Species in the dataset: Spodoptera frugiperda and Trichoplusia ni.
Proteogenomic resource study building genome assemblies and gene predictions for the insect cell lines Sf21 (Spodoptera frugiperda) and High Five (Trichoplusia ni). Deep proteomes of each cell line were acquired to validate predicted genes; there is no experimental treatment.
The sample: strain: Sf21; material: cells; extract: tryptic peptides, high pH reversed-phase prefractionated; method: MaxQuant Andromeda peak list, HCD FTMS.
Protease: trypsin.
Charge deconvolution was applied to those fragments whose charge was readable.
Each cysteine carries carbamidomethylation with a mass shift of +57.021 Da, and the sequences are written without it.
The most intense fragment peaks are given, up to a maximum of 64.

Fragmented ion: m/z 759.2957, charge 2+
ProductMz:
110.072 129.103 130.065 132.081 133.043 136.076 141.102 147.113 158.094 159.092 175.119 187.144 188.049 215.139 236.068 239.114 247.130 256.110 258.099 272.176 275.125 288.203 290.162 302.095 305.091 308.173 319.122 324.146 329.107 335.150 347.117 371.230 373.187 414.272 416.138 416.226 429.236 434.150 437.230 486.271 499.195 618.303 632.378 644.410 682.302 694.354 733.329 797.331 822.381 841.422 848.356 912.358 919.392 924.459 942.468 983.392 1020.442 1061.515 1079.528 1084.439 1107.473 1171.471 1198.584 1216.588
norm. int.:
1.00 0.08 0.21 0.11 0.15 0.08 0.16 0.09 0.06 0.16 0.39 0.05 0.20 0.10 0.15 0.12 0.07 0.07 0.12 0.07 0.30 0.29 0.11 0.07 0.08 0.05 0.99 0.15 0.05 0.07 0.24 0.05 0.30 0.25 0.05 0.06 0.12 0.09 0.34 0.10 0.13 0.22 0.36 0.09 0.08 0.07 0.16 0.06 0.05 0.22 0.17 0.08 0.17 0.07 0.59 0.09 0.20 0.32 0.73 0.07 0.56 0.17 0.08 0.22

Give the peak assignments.
175.119 y1 +R; 335.150 y2 +C; 682.302 y5 +SM[+15.9949]I; 797.331 y6 +D; 912.358 y7 +D; 983.392 y8 +A; 1084.439 y9 +T; 1171.471 y10 +S; 347.117 b2 +CW; 434.150 b3 +S; 158.094 y1-NH3; 618.303 y5-CH4SO; 733.329 y6-CH4SO; 848.356 y7-CH4SO; 919.392 y8-CH4SO; 1020.442 y9-CH4SO; 1107.473 y10-CH4SO; 329.107 b2-H2O; 416.138 b3-H2O; 133.043 a1; 319.122 a2; 159.092 imm(W)

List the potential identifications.
1) CWSTADDSM[+15.9949]ICR: very strong

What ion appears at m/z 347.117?
Peak m/z 347.117 -> b2: the first 2 residues (CW), charge 1+.

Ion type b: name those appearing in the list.
b2 and b3.

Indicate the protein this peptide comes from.
General transcription and DNA repair factor IIH helicase/translocase subunit XPB (SFRICE_006290, A0A2H1W7N6, Spodoptera frugiperda), residues 124 to 135 (shared; other genes: 2).